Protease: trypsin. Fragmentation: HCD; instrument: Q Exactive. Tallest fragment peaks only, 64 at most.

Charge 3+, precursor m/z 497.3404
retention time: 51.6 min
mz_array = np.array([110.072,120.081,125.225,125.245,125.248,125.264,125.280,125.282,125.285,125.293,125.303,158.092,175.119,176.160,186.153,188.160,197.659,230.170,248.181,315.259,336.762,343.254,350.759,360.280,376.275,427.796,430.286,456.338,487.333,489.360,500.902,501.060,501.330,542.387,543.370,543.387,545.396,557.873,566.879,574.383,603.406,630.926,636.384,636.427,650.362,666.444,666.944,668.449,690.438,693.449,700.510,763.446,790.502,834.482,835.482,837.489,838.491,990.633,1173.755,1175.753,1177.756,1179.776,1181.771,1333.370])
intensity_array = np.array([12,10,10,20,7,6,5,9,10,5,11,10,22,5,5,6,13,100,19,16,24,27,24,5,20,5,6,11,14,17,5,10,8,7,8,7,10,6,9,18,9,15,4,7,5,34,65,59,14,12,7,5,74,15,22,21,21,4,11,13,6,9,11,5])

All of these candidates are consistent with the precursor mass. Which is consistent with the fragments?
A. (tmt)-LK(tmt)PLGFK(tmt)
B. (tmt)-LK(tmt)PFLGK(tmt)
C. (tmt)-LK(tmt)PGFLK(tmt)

C, that is, (tmt)-LK(tmt)PGFLK(tmt). Match counts for b and y ions: 8 for A, 8 for B and 12 for C.

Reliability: 99%
Ions assigned:
120.081,imm F
230.170,tag ion
315.259,a1
343.254,b1
350.759,b2++
376.275,y1
427.796,b4++
489.360,y2
501.330,b5++
557.873,b6++
574.383,y6++
636.427,y3
693.449,y4
700.510,b2
790.502,y5